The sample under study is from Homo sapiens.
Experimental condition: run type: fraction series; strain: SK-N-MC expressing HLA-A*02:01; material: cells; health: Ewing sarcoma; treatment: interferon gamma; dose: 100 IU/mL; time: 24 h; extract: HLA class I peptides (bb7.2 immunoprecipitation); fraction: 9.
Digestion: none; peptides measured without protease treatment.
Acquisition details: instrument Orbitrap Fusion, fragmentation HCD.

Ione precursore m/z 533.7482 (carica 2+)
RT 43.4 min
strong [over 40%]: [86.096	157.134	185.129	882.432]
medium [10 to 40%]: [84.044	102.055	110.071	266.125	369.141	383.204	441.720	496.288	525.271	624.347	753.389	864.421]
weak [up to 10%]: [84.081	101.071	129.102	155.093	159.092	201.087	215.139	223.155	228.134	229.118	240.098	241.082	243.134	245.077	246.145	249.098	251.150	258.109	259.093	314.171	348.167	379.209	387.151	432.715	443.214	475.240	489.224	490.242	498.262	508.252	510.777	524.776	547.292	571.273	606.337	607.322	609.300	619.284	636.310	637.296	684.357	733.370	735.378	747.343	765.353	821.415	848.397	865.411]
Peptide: KM[Oxidation]ATVWDEA
Match confidence: 0.90
Calculated mass: 1065.4801 Da; Explained intensity: 8%; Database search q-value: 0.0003; From protein: 26S proteasome regulatory subunit 6A (PSMC3, P17980); Protein's organism: Homo sapiens; Order not shown by the fragments: K1-V5
Peak annotations: b5 (547.292), b6 +W (733.370), b7 +D (848.397), b8²⁺ +E (489.224), y2-H2O (201.087), immonium E-H2O (84.044), immonium K-NH3 (84.081), immonium E (102.055), immonium W (159.092)
Probable second peptide in the scan: ALEEQLHQV (2+, m/z 533.78): b2 (185.129), y2 (246.145), b3 (314.171), y3 (383.204), b4 (443.214), y4 (496.288), b5 (571.273), y5 (624.347), b6 (684.357), y6 (753.389), b7 (821.415), y7 (882.432)